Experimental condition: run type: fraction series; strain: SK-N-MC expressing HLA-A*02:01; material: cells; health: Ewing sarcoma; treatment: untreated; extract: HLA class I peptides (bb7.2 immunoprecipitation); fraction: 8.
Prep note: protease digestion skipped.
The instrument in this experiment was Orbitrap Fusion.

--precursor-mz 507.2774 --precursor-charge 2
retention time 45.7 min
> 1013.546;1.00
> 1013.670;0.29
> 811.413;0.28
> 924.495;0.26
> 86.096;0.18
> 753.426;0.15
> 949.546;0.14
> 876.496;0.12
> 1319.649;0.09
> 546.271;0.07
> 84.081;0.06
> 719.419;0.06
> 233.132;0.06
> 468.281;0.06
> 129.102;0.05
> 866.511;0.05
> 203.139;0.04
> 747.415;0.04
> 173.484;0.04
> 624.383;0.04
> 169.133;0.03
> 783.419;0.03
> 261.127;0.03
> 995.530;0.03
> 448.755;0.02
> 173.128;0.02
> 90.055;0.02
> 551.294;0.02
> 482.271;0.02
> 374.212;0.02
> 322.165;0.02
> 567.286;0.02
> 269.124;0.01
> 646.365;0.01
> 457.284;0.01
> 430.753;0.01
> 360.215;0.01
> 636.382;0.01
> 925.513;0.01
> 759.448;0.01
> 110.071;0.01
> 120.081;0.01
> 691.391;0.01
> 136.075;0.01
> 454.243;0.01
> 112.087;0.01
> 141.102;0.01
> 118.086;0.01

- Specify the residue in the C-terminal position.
  Alanine, i.e. A.

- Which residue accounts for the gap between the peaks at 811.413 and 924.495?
  The step is 113.082; leucine or isoleucine (L/I) has residue mass 113.084 and matches it.

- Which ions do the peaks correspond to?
  90.055 → y1 +A
203.139 → y2 +L
468.281 → y5 +PPA
624.383 → y6 +R
753.426 → y7 +E
866.511 → y8 +L
261.127 → b2 +M(ox)L
546.271 → b4 +ER
322.165 → b5²⁺ +P
811.413 → b7 +PA
924.495 → b8 +L
482.271 → b4-CH4SO
747.415 → b7-CH4SO
454.243 → b8-NH3²⁺
233.132 → a2
783.419 → a7
1013.546 → parent
86.096 → imm(L/I)
112.087 → imm(R-NH3)

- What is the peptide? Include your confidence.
  M(ox)LERPPALA - confident, 99%

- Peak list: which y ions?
  y1, y2, y5, y6, y7 and y8.

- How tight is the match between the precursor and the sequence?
  Theoretical m/z = 507.2761, thus error = +2.7 ppm.

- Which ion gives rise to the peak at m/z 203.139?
  It is y2 at m/z 203.139: the last 2 residues (LA), charge 1+.